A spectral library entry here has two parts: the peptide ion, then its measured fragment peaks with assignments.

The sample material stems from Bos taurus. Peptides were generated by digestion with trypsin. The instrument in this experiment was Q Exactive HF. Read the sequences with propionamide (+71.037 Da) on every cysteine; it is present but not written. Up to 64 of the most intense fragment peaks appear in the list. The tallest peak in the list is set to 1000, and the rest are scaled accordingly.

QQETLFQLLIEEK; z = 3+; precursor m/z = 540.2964
114.411;38
120.081;1000 (immonium F)
129.066;68
129.102;125 (y1-H2O+)
130.086;55 (y1-NH3+)
136.076;109
138.283;41
147.113;130 (y1+)
165.102;42
175.119;99
199.180;108 (int LL-CO)
201.123;85
211.143;40
227.174;75 (int LL)
237.273;44
239.113;47 (b2-H2O+)
240.097;93 (b2-NH3+)
241.584;38
243.134;69 (int IE)
246.157;52
257.125;50 (b2+)
258.144;90 (y2-H2O+)
276.130;76
276.158;77 (y2+)
303.567;73
328.408;37
387.186;162 (y3-H2O+)
405.197;127 (y3+)
427.752;58 (y7-H2O++)
434.172;47
452.177;121
469.204;62 (b4-H2O+)
470.189;50 (b4-NH3+)
487.213;69 (b4+)
504.243;58
518.281;234 (y4+)
564.284;56
565.267;52
582.289;175 (b5-H2O+)
600.295;190 (b5+)
601.284;71
631.368;258 (y5+)
719.387;41
744.452;289 (y6+)
855.480;87 (y7-NH3+)
1641.804;39
Estimated probability: 0.99

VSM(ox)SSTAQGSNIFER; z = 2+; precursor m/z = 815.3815
212.954;489
212.975;534
243.098;275
303.557;237
327.164;296
440.245;356
451.234;279 (y3+)
822.406;1000 (y7+)
950.461;646 (y8+)
1021.509;478 (y9+)
1122.547;324 (y10+)
1209.597;382 (y11+)
1296.624;507 (y12+)
1300.417;294
Estimated probability: 0.99

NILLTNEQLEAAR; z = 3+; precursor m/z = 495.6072
110.071;231
136.075;246
155.118;252
175.119;309 (y1+)
197.128;171 (int LT-H2O)
199.179;270
200.139;1000 (a2+)
212.973;384
215.138;199 (int LT)
228.134;566 (b2+)
317.192;399 (y3+)
341.217;269 (b3+)
446.235;461 (y4+)
493.580;188
559.318;764 (y5+)
661.301;197
687.381;377 (y6+)
759.378;245
816.433;318
Estimated probability: 0.99

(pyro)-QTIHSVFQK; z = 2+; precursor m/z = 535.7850
74.061;98 (immonium T)
84.045;143 (a1+)
84.081;555 (immonium K-NH3)
86.097;1000 (immonium L/I)
101.071;309 (immonium Q)
102.055;167
110.072;457 (immonium H)
120.081;542 (immonium F)
127.087;403
128.109;88
129.102;943 (y1-H2O+)
130.086;312 (y1-NH3+)
136.076;146
147.113;604 (y1+)
155.081;992
158.093;130
159.113;223
169.133;208
173.128;243
175.119;332
183.113;124
187.107;151
197.128;184
201.125;215
212.974;223
213.089;116 (b2+)
226.155;212
240.134;101
243.080;108
257.162;121 (y2-H2O+)
258.145;278 (y2-NH3+)
275.172;97 (y2+)
281.052;123
283.111;136
299.063;488
303.213;273
373.203;166 (y6++)
379.634;93
432.150;99
435.235;172 (a4+)
435.703;248
453.236;113
463.231;178 (b4+)
488.281;141
501.301;328
517.241;188
521.301;95 (y4+)
526.309;179
527.273;96 (precursor-NH3++)
532.254;92 (b5-H2O+)
560.793;102
566.326;137
583.358;96
608.335;161 (y5+)
616.341;356
631.310;146 (b6-H2O+)
649.327;185 (b6+)
729.415;147
730.423;180
777.380;261
796.392;138 (b7+)
816.457;553
870.383;135
915.529;203
Estimated probability: 0.99

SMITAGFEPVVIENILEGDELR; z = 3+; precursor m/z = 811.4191
169.097;145
169.134;220 (int PV-CO)
175.119;453 (y1+)
185.166;120 (int VI-CO)
186.089;117
191.085;237 (a2+)
197.129;269 (int PV)
200.139;183 (int NI-CO)
201.125;153
213.160;166 (int VI)
215.104;128
215.141;244 (int IT)
219.080;338 (b2+)
226.120;138
228.134;127 (int NI)
229.118;136
235.109;193
243.133;138 (int IE)
244.091;149
249.124;125
263.102;280
288.205;155 (y2+)
296.197;181 (int PVV)
301.116;127
303.580;233
310.178;199
417.248;142 (y3+)
502.249;121
516.223;121
532.274;123 (y4+)
557.804;564
589.295;562 (y5+)
623.815;146
700.341;169
718.341;487 (y6+)
831.421;1000 (y7+)
845.419;287
888.458;170
944.509;159 (y8+)
945.506;193
1015.489;145 (b10-H2O+)
1058.541;340 (y9+)
1060.521;165
1187.595;186 (y10+)
1300.674;181 (y11+)
1595.861;160 (y14+)
1738.758;176
Estimated probability: 0.99